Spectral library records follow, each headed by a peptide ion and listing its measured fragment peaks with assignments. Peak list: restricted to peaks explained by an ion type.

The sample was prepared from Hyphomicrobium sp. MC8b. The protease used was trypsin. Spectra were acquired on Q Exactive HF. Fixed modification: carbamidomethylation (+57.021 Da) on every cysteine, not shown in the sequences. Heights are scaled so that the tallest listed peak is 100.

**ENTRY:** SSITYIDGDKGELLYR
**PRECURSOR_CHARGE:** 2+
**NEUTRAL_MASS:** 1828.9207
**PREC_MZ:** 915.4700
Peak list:
> 175.119 | 26 = y(1)
> 215.139 | 12 = internal-IT
> 237.123 | 24 = internal-TY-CO
> 265.119 | 10 = internal-TY
> 270.144 | 25 = b(3)-H2O
> 288.155 | 12 = b(3)
> 371.194 | 46 = b(4)-H2O
> 389.204 | 27 = b(4)
> 534.254 | 10 = b(5)-H2O
> 564.351 | 25 = y(4)
> 750.413 | 35 = y(6)
> 771.890 | 9 = y(13)²⁺
> 878.506 | 72 = y(7)
> 1050.557 | 72 = y(9)
> 1148.555 | 10 = y(10)-NH3
> 1165.583 | 100 = y(10)
> 1441.730 | 31 = y(12)
> 1542.773 | 28 = y(13)
END
Confidence: 99%

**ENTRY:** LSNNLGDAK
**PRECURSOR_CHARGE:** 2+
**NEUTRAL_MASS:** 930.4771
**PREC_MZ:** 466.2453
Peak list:
> 84.081 | 51 = immonium K-NH3
> 86.097 | 100 = immonium L/I
> 87.056 | 7 = immonium N
> 101.108 | 4 = immonium K
> 129.102 | 44 = y(1)-H2O
> 130.087 | 9 = y(1)-NH3
> 147.112 | 13 = y(1)
> 173.129 | 11 = a(2)
> 183.114 | 1 = b(2)-H2O
> 200.140 | 5 = y(2)-H2O
> 201.124 | 5 = b(2)
> 202.082 | 6 = internal-SN
> 218.150 | 15 = y(2)
> 228.135 | 3 = internal-NL
> 229.093 | 4 = internal-NN
> 286.141 | 1 = internal-LGD
> 316.125 | 4 = internal-SNN
> 333.177 | 4 = y(3)
> 390.198 | 7 = y(4)
> 503.282 | 4 = y(5)
> 617.328 | 2 = y(6)
> 818.398 | 2 = y(8)
END
Confidence: 99%

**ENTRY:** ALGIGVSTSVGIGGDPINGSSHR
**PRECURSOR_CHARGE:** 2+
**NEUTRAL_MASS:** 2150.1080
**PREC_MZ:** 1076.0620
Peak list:
> 157.134 | 5 = a(2)
> 175.119 | 6 = y(1)
> 228.134 | 4 = internal-IN
> 242.150 | 6 = b(3)
> 657.307 | 5 = y(6)
> 867.443 | 100 = y(8)
> 1039.492 | 5 = y(10)
> 1096.522 | 38 = y(11)
> 1209.588 | 4 = y(12)
> 1266.615 | 49 = y(13)
> 1365.682 | 11 = y(14)
> 1452.727 | 16 = y(15)
> 1553.753 | 5 = y(16)
> 1640.796 | 21 = y(17)
END
Confidence: 99%